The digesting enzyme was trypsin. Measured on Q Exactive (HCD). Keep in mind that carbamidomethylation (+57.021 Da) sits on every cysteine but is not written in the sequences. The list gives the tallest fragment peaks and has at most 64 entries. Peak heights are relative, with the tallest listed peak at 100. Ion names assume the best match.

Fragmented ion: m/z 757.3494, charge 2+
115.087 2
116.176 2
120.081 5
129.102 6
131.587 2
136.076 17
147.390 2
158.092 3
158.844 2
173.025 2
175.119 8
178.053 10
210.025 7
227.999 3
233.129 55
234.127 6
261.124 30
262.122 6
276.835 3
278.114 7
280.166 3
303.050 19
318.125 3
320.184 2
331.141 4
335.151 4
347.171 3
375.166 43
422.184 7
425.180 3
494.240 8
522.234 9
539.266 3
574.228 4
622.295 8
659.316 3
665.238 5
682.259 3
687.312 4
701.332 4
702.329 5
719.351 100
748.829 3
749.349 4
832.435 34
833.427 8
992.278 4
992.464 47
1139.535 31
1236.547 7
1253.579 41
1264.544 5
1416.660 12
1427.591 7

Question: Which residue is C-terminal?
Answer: Arginine [R].

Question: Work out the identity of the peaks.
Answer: 175.119 y(1) +R | 335.151 y(2) +C | 422.184 y(3) +S | 622.295 y(5) +SL | 719.351 y(6) +P | 832.435 y(7) +L | 992.464 y(8) +C | 1139.535 y(9) +F | 1253.579 y(10) +N | 261.124 b(2) +PY | 375.166 b(3) +N | 522.234 b(4) +F | 682.259 b(5) +C | 158.092 y(1)-NH3 | 318.125 y(2)-NH3 | 701.332 y(6)-H2O | 702.329 y(6)-NH3 | 1236.547 y(10)-NH3 | 665.238 b(5)-NH3 | 233.129 a(2) | 347.171 a(3) | 494.240 a(4) | 748.829 p-NH3 2+ | 278.114 int. YN | 425.180 int. YNF | 120.081 Imm-F | 136.076 Imm-Y

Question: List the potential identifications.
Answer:
* PYNFCLPSLSCR (prob. 0.99)

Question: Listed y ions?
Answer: y1, y2, y3, y5, y6, y7, y8, y9 and y10.

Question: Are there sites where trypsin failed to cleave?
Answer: No.

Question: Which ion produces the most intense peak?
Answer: At m/z 719.351 the ion is y(6), which denotes the last 6 residues (PSLSCR), charge 1+.

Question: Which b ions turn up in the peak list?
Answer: b2, b3, b4 and b5.